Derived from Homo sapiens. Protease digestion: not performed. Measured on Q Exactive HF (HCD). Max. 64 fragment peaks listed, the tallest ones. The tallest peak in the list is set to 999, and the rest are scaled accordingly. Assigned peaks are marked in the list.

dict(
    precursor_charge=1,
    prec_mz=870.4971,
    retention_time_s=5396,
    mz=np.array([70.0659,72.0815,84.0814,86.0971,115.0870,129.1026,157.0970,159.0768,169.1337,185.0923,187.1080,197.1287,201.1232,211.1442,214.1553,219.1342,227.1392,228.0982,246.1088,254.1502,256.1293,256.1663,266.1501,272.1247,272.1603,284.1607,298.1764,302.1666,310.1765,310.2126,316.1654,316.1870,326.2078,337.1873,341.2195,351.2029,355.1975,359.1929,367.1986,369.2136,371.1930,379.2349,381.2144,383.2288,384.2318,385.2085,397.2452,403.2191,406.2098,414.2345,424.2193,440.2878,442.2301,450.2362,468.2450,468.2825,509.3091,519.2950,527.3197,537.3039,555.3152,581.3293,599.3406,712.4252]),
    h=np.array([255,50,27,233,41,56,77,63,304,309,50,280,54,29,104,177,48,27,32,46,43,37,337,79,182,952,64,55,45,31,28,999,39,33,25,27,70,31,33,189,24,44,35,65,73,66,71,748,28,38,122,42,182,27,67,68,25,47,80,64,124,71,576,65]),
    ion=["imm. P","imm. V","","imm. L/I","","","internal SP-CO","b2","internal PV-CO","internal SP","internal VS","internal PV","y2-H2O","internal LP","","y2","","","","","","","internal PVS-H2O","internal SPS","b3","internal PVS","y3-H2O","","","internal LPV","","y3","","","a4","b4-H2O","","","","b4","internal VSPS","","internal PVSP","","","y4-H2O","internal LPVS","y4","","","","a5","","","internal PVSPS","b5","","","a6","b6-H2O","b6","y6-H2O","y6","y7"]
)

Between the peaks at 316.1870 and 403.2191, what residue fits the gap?
A residue mass of 87.0320, that of serine (S), matches the observed gap of 87.0321.

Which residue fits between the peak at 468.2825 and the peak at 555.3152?
The difference is 87.0327, which corresponds to serine (S), residue mass 87.0320.

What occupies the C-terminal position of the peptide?
Leucine or isoleucine, written L/I.

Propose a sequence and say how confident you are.
SALPVSPSI
Probability: 0.99
Also possible: none

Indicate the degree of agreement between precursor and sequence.
Against the calculated m/z of 870.4931, the error is +4.6 ppm.

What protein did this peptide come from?
Band 4.1-like protein 5 (EPB41L5, Q9HCM4), residues 413 to 421.

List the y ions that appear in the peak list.
y2, y3, y4, y6 and y7.